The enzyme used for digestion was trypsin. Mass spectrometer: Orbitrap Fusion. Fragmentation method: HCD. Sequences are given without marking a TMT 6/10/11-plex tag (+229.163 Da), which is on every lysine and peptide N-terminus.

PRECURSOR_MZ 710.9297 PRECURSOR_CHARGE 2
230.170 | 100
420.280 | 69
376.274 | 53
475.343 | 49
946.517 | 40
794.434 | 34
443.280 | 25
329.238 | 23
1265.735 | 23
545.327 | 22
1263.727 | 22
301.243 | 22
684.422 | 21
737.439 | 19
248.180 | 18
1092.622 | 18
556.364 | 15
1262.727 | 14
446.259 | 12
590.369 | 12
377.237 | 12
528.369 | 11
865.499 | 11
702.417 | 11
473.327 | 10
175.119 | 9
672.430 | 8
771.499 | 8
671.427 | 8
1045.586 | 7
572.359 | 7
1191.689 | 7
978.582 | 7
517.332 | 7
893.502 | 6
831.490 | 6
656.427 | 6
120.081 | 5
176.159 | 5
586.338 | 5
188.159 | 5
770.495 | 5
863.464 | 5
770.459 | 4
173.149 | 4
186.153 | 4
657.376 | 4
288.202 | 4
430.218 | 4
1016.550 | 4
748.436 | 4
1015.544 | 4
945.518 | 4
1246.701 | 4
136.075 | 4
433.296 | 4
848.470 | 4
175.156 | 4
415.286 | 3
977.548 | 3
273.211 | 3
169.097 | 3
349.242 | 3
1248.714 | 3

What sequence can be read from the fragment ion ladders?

Taking the precursor at m/z 710.9297 with its charge of 2+, we get a neutral mass of 1419.845 Da.

y series, read from the C-terminus, starting from water plus a proton (19.018):
y1 376.274: +357.256 = K(+229.16)
y2 475.343: +99.069 = V
y3 590.369: +115.026 = D
y4 737.439: +147.070 = F
y5 865.499: +128.060 = Q
y6 978.582: +113.083 = L/I
y7 1092.622: +114.040 = N
Gap from the last y ion to MH+: 328.23 = V with the terminal +229.16

The b series is read from the N-terminus and starts from a proton (1.007):
b1 329.238: +328.231 = V with the terminal +229.16
b2 443.280: +114.042 = N
b3 556.364: +113.084 = L/I
b4 684.422: +128.058 = Q
b5 831.490: +147.068 = F
b6 946.517: +115.027 = D
b7 1045.586: +99.069 = V
MH+ less water exceeds the last b ion by 357.26, corresponding to K(+229.16)

The matching peptide is VNLQFDVK; 1419.849 Da is its calculated mass. Note that the steps do not separate L from I.

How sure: firm, 99%
Labelled peaks:
y1	376.274
y2	475.343
y3	590.369
y4	737.439
y5	865.499
y6	978.582
y7	1092.622
b1	329.238
b2	443.280
b3	556.364
b4	684.422
b5	831.490
b6	946.517
b7	1045.586
y3-H2O	572.359
y5-NH3	848.470
a1	301.243
a2	415.286
a3	528.369
a4	656.427
precursor-NH3++	702.417
immonium F	120.081
tag ion	230.170